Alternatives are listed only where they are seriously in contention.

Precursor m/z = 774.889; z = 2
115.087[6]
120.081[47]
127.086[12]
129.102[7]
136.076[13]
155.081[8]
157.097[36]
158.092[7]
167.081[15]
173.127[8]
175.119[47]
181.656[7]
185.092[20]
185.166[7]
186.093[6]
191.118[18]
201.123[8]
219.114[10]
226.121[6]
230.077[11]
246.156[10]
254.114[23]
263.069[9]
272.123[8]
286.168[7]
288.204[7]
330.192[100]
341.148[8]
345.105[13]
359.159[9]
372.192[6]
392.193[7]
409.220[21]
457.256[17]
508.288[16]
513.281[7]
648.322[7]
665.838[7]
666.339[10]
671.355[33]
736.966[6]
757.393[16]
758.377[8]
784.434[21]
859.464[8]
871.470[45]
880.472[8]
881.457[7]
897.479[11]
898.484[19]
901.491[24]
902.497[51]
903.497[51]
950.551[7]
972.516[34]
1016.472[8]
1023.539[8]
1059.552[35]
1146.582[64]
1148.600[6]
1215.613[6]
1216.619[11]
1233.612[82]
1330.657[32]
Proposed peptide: FAPSSSTSLYVYAR
P(correct): 0.99
Also possible: none
Calculated monoisotopic mass: 1547.7620 Da | Share of listed intensity explained: 58% | Backbone bonds with an ion: 12 of 13 | From protein: Transcriptional regulator Rv0485 (Rv0485, P9WKV1) | Organism: Mycobacterium tuberculosis | Residues whose order the peaks leave open: F1-A2
Fragment matches: Imm-F at 120.08, Imm-Y at 136.08, int. PS-CO at 157.10, y1-NH3+ at 158.09, int. PS-H2O at 167.08, int. SL-CO at 173.13, y1+ at 175.12, int. PS at 185.09, a2+ at 191.12, int. SL at 201.12, b2+ at 219.11, y2+ at 246.16, int. PSS-H2O at 254.11, int. PSS at 272.12, int. PSSS at 359.16, y3-NH3+ at 392.19, y3+ at 409.22, y4+ at 508.29, y12++ at 665.84, y12++ isotope at 666.34, y5+ at 671.36, y6+ at 784.43, y7+ at 871.47, y8+ at 972.52, y9+ at 1059.55, y10+ at 1146.58, y11-H2O+ at 1215.61, y11+ at 1233.61, y12+ at 1330.66

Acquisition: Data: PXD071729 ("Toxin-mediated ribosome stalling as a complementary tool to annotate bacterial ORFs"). Origin (species): Mycobacterium tuberculosis H37Rv. The proteins were cleaved with trypsin. Which instrument? Orbitrap Eclipse.